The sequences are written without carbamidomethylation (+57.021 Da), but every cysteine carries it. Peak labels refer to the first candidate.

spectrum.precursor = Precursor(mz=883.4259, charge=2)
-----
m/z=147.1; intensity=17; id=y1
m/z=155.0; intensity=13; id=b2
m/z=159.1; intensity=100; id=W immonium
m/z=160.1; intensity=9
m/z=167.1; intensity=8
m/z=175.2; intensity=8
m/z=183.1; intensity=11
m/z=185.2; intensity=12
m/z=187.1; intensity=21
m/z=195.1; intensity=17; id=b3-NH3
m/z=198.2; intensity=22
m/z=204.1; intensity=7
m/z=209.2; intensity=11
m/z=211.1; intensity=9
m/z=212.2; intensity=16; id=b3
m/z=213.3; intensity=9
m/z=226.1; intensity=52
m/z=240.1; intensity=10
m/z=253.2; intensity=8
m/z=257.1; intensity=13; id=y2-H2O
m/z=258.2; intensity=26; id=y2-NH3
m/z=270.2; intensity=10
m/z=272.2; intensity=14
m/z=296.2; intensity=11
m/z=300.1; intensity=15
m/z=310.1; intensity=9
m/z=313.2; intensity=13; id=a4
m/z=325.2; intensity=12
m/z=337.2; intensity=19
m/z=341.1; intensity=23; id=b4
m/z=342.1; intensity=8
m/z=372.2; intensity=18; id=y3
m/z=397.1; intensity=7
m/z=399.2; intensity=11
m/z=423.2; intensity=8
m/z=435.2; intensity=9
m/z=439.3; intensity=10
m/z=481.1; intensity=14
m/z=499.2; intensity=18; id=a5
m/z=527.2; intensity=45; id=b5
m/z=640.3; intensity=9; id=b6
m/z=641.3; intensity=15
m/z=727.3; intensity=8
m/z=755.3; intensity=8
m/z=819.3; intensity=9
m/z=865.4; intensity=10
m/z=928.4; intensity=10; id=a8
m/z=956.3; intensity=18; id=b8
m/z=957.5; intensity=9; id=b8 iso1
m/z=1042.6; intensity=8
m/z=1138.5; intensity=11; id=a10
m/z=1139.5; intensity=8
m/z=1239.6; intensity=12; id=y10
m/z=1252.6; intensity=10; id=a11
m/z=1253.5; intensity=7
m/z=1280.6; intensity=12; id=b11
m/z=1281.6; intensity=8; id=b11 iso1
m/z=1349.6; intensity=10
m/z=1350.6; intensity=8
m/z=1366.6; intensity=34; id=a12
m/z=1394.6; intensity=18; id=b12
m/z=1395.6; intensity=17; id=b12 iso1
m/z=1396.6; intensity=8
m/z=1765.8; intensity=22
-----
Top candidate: GN(-nh3)GEWICRPLNNPQK
ID confidence: likely

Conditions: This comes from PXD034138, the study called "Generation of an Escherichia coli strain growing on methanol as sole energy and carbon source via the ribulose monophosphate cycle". Origin (species): Escherichia coli. Experimental condition: material: cells. Cleavage enzyme: trypsin. Mass spectrometer: Orbitrap Fusion Lumos. Expect fragment mass errors of up to 0.5 m/z.